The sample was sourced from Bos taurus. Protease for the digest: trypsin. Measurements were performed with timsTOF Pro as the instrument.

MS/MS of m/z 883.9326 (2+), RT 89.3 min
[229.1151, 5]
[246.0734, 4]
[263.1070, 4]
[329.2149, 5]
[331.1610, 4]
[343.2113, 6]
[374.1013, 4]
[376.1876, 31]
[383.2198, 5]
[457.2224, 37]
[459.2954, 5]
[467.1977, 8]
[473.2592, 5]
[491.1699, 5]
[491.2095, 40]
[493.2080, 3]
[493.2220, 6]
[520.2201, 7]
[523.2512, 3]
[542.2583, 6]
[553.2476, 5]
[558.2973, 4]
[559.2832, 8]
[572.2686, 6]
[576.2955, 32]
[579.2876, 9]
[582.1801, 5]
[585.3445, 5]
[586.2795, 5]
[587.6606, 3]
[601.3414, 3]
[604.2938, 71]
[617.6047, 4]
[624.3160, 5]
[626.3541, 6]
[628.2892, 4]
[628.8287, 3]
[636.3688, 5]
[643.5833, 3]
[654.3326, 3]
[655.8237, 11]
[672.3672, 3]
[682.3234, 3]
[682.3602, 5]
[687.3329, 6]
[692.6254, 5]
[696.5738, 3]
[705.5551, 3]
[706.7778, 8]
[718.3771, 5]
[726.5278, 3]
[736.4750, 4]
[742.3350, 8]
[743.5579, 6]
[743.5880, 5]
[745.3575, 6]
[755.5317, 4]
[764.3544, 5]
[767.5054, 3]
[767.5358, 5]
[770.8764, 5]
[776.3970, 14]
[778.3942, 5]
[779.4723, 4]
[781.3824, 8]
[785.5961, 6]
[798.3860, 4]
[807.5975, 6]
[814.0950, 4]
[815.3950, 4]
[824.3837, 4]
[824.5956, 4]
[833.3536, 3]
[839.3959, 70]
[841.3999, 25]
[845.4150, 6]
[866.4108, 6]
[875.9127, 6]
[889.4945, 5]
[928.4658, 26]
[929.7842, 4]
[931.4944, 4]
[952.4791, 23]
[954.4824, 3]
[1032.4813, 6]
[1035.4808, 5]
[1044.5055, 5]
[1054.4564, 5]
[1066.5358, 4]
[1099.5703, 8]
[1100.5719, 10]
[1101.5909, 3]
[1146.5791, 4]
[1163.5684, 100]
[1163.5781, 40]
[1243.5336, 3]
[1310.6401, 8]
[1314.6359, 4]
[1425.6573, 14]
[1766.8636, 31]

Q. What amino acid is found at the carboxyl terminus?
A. K, lysine.

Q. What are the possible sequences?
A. LDLDFPNLPYLM(+15.99)DGK
Probability: 0.99

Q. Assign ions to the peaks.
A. {"y5": 579.2876, "y6": 742.3350, "y7": 839.3959, "y8": 952.4791, "y9": 1066.5358, "y10": 1163.5781, "y11": 1310.6401, "y11(2+)": 655.8237, "y12": 1425.6573, "b2": 229.1151, "b4": 457.2224, "b5": 604.2938, "b7": 815.3950, "b8": 928.4658, "y10-64": 1099.5703, "b5-18": 586.2795, "parent": 1766.8636, "int LDF": 376.1876, "int DLDF": 491.2095}

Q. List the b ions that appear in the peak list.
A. b2, b4, b5, b7 and b8.

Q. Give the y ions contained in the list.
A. y5, y6, y7, y8, y9, y10, y11 and y12.

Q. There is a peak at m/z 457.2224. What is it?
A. m/z 457.2224 is due to b4, that is, the first 4 residues (LDLD), charge 1+.